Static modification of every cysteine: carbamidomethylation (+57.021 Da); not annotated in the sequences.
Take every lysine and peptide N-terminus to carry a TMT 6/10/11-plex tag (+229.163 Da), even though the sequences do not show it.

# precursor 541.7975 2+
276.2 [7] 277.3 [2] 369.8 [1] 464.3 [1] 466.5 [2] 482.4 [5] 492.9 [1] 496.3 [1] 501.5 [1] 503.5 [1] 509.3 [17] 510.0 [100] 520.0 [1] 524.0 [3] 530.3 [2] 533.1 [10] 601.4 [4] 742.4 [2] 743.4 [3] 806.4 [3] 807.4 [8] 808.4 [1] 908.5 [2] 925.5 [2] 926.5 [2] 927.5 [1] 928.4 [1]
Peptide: HDQQVAR - strong
Mods: only the fixed ones
Molecular formula: C42[13C]4H76N15[15N]O14
Error: -2.5 ppm
Share of listed intensity explained: 12%
Source protein: Anaphase-promoting complex subunit 16 (ANAPC16, Q96DE5)
Residues: 72-78
Measured neutral mass: 1081.580 Da
Peak annotations:
276.2 [7](?) 277.3 [2](?) 369.8 [1](?) 464.3 [1](?) 466.5 [2](?) 482.4 [5](b2) 492.9 [1](?) 496.3 [1](?) 501.5 [1](?) 503.5 [1](?) 509.3 [17](?) 510.0 [100](?) 520.0 [1](?) 524.0 [3](?) 530.3 [2](?) 533.1 [10](parent-H2O²⁺) 601.4 [4](y5) 742.4 [2](?) 743.4 [3](?) 806.4 [3](?) 807.4 [8](?) 808.4 [1](?) 908.5 [2](b6) 925.5 [2](?) 926.5 [2](?) 927.5 [1](?) 928.4 [1](?)

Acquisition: Taxonomy: Homo sapiens. Digestion protease: trypsin. Instrument: Orbitrap Fusion Lumos (fragmentation by CID). Expect fragment mass errors of up to 0.5 m/z.